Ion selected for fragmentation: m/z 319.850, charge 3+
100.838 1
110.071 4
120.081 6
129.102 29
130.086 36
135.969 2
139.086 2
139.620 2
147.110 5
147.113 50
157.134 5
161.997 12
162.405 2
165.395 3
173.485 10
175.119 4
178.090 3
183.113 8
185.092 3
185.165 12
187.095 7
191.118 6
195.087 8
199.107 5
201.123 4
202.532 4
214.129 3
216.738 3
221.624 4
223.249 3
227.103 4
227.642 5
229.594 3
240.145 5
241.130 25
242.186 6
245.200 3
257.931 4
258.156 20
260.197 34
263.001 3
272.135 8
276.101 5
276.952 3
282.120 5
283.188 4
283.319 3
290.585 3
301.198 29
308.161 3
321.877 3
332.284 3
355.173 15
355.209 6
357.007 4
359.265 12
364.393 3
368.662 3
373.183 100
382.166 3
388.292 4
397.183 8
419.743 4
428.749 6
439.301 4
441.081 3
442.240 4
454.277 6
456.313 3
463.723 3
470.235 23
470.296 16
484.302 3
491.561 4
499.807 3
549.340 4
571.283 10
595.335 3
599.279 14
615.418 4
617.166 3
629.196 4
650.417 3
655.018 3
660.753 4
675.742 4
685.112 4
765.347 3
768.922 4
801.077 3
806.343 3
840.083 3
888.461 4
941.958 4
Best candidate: TRDPEVLK
Confidence: confident
Modified residues: none
Matched intensity: 58%
Backbone bonds with an ion: 7 of 7
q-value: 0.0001
Source protein: Metal-dependent protein hydrolase (CHLRE_02g118900v5, A0A2K3E3H5)
Organism: Chlamydomonas reinhardtii
Order taken from the database: none
Identified fragments:
- y1, 147.11
- y2, 260.20
- y3, 359.27
- y7++, 428.75
- b2, 258.16
- b3, 373.18
- b3++, 187.10
- b4, 470.24
- b5, 599.28
- y1-H2O, 129.10
- y1-NH3, 130.09
- y2-H2O, 242.19
- y4-H2O, 470.30
- y7-H2O++, 419.74
- b2-H2O, 240.15
- b2-NH3, 241.13
- b3-H2O, 355.17
- b3-H2O++, 178.09
- a4, 442.24
- a5, 571.28
- internal PE-CO, 199.11
- internal PE, 227.10
- internal RD, 272.14

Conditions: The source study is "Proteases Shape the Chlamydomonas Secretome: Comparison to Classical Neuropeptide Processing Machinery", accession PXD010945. Organism(s): Chlamydomonas reinhardtii. Sample conditions: material: soluble secretome of mating gametes; extract: SDS-PAGE gel slice, tryptic digest. Cleavage enzyme: trypsin. These spectra were measured on Orbitrap Fusion.